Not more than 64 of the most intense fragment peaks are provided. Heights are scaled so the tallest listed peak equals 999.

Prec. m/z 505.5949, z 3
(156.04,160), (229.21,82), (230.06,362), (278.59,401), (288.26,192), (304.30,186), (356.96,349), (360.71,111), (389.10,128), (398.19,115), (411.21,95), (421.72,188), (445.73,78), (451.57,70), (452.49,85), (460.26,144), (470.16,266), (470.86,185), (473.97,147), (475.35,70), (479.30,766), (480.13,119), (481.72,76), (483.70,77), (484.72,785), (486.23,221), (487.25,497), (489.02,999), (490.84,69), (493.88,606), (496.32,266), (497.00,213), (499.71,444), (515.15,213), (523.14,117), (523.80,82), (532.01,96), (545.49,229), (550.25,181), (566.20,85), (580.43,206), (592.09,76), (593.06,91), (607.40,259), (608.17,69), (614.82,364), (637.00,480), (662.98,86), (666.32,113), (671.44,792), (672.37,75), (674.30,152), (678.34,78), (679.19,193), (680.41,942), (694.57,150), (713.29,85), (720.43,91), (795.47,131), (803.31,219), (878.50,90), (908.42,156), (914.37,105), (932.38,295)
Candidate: [TMTpro]-C[Carbamidomethyl]TAGTLHNLSH
Match probability: 0.99
PTMs: a TMTpro tag on the N-terminus and carbamidomethylation on C1
Theoretical neutral mass: 1513.7632 Da
Error: -0.2 ppm
Share of listed intensity explained: 34%
Taxon: Mus musculus
Observed mass: 1513.763 Da
Termini: one end was not made by the enzyme
Order taken from the database: C1-T2
Fragment assignments: y_1 156.04 | y_4 470.16 | y_5 607.40 | y_5 2+ 304.30 | y_6 720.43 | y_6 2+ 360.71 | y_7 2+ 411.21 | y_8 878.50 | y_9 2+ 475.35 | b_2 566.20 | b_5 795.47 | b_5 2+ 398.19 | b_6 908.42 | b_7 2+ 523.14 | b_8 2+ 580.43 | b_9 2+ 637.00 | b_10 2+ 680.41 | b_6-H2O 2+ 445.73 | b_10-H2O 2+ 671.44 | a_4 666.32 | prec-H2O 3+ 499.71

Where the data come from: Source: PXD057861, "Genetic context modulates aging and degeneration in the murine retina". The sample is from Mus musculus. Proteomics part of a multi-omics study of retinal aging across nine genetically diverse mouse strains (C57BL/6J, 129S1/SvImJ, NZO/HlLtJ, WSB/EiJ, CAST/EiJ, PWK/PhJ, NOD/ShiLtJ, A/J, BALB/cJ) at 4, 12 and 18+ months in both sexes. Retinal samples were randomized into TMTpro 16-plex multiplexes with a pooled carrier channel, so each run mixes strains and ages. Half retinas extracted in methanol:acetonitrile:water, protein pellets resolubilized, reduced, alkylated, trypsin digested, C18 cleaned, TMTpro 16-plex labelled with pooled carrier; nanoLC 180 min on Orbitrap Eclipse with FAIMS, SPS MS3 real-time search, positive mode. Recorded for this sample: material: retina; mixed conditions: nine mouse strains at 4, 12 and 18 months, both sexes, plus pooled carrier channel. Proteins were digested with trypsin. The measurements used Orbitrap Eclipse as the mass spectrometer and CID for fragmentation. Fragment tolerance: 0.5 m/z.